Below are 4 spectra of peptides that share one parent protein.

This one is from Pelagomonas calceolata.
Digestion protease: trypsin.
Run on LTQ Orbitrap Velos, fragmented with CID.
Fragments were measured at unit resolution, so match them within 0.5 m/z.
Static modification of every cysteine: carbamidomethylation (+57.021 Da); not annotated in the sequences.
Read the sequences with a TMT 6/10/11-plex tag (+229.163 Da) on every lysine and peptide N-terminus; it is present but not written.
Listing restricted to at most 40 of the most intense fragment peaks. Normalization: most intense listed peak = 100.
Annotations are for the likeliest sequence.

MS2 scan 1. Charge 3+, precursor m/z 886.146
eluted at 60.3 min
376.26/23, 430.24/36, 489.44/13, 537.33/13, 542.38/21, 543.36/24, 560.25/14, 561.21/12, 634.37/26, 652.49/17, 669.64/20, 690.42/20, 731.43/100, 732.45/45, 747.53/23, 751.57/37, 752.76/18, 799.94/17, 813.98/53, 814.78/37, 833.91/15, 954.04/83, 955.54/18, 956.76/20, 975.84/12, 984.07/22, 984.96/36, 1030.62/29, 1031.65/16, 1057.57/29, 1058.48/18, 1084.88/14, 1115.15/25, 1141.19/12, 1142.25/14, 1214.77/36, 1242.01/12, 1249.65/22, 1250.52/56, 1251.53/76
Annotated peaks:
y1: 376.26
b2: 430.24
y2: 489.44
b3: 543.36
y3-H2O: 634.37
y3: 652.49
y7(2+): 669.64
b4: 690.42
b5: 747.53
y4: 751.57
y4 M+1: 752.76
y9(2+): 813.98
y12(2+): 955.54
y13(2+): 984.07
b8: 1030.62
b8 M+1: 1031.65
y14(2+): 1057.57
b15(2+): 1084.88
b16(2+): 1141.19
Proposed peptide: AEIFGPADCENKDVYLK (0.99)

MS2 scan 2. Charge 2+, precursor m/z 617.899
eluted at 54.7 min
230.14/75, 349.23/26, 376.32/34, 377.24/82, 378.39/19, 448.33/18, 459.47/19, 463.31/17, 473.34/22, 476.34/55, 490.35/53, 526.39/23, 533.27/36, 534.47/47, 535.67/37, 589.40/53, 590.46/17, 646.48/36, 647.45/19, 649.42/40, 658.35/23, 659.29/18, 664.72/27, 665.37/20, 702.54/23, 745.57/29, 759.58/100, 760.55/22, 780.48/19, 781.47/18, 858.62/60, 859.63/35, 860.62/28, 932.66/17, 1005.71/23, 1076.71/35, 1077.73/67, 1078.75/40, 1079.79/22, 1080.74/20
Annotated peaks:
a1: 349.23
y1: 376.32
b1: 377.24
b1 M+1: 378.39
a2: 448.33
y2-NH3: 473.34
b2: 476.34
y2: 490.35
b3: 533.27
y3: 589.40
y3 M+1: 590.46
b4: 646.48
b4 M+1: 647.45
y4: 702.54
b5: 745.57
y5: 759.58
y5 M+1: 760.55
y6: 858.62
Proposed peptide: FVGLVNK (0.99)

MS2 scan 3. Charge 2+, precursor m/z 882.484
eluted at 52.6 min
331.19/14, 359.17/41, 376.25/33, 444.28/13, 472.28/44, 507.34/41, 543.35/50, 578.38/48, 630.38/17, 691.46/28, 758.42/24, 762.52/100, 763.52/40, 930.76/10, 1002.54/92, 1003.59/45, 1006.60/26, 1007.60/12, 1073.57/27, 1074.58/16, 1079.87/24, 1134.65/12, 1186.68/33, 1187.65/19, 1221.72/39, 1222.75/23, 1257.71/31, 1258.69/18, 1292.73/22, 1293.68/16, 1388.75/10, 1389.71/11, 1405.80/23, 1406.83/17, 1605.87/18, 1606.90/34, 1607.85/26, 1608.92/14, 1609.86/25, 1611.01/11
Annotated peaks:
a1: 331.19
b1: 359.17
y1: 376.25
a2: 444.28
b2: 472.28
y2: 507.34
b3: 543.35
y3: 578.38
b4: 630.38
y4: 691.46
b5: 758.42
y5: 762.52
y5 M+1: 763.52
b7: 1002.54
b7 M+1: 1003.59
y7: 1006.60
y7 M+1: 1007.60
b8: 1073.57
b8 M+1: 1074.58
y8: 1134.65
b9: 1186.68
b9 M+1: 1187.65
y9: 1221.72
y9 M+1: 1222.75
b10: 1257.71
b10 M+1: 1258.69
y10: 1292.73
y10 M+1: 1293.68
b11: 1388.75
b11 M+1: 1389.71
y11: 1405.80
y11 M+1: 1406.83
Proposed peptide: ELASQEDALAMK (0.99)

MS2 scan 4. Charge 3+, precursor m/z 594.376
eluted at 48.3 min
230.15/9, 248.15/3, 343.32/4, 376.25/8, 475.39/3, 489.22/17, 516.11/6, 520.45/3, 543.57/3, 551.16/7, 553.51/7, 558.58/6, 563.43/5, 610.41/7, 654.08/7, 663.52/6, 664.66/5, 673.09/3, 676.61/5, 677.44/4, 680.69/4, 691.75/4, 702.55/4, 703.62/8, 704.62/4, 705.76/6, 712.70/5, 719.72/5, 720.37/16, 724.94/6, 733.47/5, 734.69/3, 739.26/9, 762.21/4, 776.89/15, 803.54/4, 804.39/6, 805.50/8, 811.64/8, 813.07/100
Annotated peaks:
b1: 343.32
y1: 376.25
y5(2+): 489.22
y6(2+): 553.51
b3: 563.43
b8(2+): 654.08
b4: 676.61
b9(2+): 703.62
y9(2+): 720.37
b5: 805.50
Proposed peptide: LGYLESGKVK (0.99)

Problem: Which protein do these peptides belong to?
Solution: Thioredoxin domain-containing protein (PECAL_1P21310, A0A8J2WXM7).

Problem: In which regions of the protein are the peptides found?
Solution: LGYLESGKVK (87-96), AEIFGPADCENKDVYLK (124-140), FVGLVNK (288-294), ELASQEDALAMK (325-336).

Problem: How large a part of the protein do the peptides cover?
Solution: Sequence coverage: 46/420 residues, 11%.